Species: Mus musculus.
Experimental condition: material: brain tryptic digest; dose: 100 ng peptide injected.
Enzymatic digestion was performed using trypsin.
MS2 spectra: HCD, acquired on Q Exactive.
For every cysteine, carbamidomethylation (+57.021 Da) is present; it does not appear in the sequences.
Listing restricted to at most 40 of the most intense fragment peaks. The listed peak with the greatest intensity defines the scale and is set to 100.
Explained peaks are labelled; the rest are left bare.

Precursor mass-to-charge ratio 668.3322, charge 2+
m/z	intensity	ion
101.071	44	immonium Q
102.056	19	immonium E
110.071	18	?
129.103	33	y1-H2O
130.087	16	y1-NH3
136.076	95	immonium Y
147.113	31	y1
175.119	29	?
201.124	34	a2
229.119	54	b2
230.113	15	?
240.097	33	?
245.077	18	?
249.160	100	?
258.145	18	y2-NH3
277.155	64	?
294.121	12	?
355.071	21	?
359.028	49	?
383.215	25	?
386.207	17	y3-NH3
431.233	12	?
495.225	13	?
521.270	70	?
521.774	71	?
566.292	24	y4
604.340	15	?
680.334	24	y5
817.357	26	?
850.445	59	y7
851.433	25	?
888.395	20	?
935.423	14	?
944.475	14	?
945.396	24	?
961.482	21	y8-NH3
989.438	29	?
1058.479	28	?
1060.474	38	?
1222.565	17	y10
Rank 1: LDEQGLNYQQK
Chance of being right: 99%
Modifications: none
Chemical formula: C57H90N16O21
Calculated monoisotopic mass: 1334.6466 Da
Precursor mass error: +2.4 ppm
Explained intensity: 39%
Bond coverage: 6 of 10
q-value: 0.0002
Organism: Mus musculus
Precursor neutral mass: 1334.650 Da
Order taken from the database: E3-Q4, G5-L6, Y8-Q10